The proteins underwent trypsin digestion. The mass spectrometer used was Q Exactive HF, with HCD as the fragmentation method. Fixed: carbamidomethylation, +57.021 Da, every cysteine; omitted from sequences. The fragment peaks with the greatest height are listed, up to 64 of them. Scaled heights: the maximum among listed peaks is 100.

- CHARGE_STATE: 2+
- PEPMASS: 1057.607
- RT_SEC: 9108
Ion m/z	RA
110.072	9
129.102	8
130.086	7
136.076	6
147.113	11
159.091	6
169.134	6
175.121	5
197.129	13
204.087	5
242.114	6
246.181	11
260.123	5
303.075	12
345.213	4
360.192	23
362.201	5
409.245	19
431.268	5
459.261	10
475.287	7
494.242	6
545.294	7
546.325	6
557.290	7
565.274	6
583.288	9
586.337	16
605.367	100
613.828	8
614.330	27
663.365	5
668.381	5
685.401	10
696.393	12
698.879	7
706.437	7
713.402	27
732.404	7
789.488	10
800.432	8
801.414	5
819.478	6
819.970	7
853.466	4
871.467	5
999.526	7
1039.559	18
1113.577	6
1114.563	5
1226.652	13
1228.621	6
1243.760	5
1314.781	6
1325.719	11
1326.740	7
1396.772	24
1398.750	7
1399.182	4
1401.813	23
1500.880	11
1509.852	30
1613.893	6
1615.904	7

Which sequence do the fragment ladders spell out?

Precursor: m/z 1057.607; charge: 2+; neutral mass: 2113.199 Da.

From a start of water plus a proton (19.018), the y ions read from the C-terminal end:
y1 147.113: +128.095 = K
y2 246.181: +99.068 = V
y3 409.245: +163.064 = Y
y5 605.367: +196.122 = a gap consistent with P + V
y7 789.488: +184.121 = a gap consistent with A + L/I
y? 1314.781: +525.293 = a gap (residues unknown)
y? 1401.813: +87.032 = S
y? 1500.880: +99.067 = V
Last y ion to whole peptide (MH+): 613.33 = a gap (residues unknown)

Start at 1.007 (a proton) and follow the b series from the N-terminus:
b? 614.330: +613.323 = a gap (residues unknown)
b? 713.402: +99.072 = V
b? 800.432: +87.030 = S
b? 871.467: +71.035 = A
b? 999.526: +128.059 = Q
b? 1113.577: +114.051 = N
b? 1226.652: +113.075 = L/I
b? 1325.719: +99.067 = V
b? 1396.772: +71.053 = A
b? 1509.852: +113.080 = L/I

From these steps alone: <613.323>VSAQNLVAL<196.122>YVK. L = Leu or Ile.

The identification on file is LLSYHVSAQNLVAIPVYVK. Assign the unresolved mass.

613.323 Da is LLSYH, whose residues add up to 613.322.
196.122 Da is PV, whose residues add up to 196.121.
The peptide's calculated mass is 2113.194 Da.

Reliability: secure
Fragment matches: y1 = 147.113, y2 = 246.181, y3 = 409.245, y5 = 605.367, y7 = 789.488, y12 = 1314.781, y13 = 1401.813, y14 = 1500.880, y15++ = 819.478, b5 = 614.330, b6 = 713.402, b7 = 800.432, b8 = 871.467, b9 = 999.526, b10 = 1113.577, b10++ = 557.290, b11 = 1226.652, b11++ = 613.828, b12 = 1325.719, b12++ = 663.365, b13 = 1396.772, b13++ = 698.879, b14 = 1509.852, y1-H2O = 129.102, y1-NH3 = 130.086, b4-H2O = 459.261, b8-H2O = 853.466, a5 = 586.337, a6 = 685.401, internal PV-CO = 169.134, internal PV = 197.129, internal PVY = 360.192, imm H = 110.072, imm Y = 136.076